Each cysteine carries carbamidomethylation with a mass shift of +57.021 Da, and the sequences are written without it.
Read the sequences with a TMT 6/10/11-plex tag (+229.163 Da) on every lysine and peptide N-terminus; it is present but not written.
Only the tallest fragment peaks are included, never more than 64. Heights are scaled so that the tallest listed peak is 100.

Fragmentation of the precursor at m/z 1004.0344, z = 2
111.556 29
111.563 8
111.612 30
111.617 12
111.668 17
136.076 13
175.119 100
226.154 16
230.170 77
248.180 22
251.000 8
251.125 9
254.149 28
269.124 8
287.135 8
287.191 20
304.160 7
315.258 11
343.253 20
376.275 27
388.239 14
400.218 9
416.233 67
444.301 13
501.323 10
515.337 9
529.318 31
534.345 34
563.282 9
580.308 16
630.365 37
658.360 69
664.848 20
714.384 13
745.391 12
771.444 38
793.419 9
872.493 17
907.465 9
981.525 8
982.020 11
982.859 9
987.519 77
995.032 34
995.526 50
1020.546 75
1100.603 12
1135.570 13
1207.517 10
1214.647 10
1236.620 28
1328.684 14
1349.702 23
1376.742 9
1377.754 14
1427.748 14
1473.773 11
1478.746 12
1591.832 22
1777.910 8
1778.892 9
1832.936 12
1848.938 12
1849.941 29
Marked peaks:
175.119,y1
987.519,b7
230.170,cleaved tag
1020.546,y8
658.360,b4
416.233,b2
995.526,prec-NH3 2+
771.444,b5
630.365,a4
995.032,prec-H2O 2+
529.318,b3
1236.620,y10
1349.702,y11
1591.832,y13
287.191,b1
872.493,b6
580.308,y4
388.239,a2
1328.684,b10
1427.748,b11
1135.570,y9
136.076,Y immonium
1832.936,b14
1478.746,y12
1100.603,b8
501.323,a3
1214.647,b9
563.282,y4-NH3
400.218,y3-NH3
907.465,y7
793.419,y6
287.135,y2-NH3
304.160,y2
Top candidate: GELEITDLNNVYLER 99%
Modifications: only the fixed ones; Error: +1.0 ppm; Matched intensity: 67%; Cleavages seen: 13 of 14; Source protein: Glucose-1-phosphate thymidylyltransferase (rfbA, A0A6P1ZM82); Residues: 193-207; Organism: Oceanidesulfovibrio marinus; Measured neutral mass: 2006.054 Da

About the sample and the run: Biological source: Oceanidesulfovibrio marinus. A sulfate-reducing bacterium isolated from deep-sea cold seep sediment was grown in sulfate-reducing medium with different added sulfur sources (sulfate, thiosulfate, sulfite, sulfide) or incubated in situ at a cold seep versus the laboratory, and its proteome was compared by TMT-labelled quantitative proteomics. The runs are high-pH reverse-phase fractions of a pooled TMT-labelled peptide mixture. The sample: run type: fraction series; strain: CS1; material: cells. Proteolytic enzyme: trypsin. Note that the data were acquired on Q Exactive Plus with HCD fragmentation.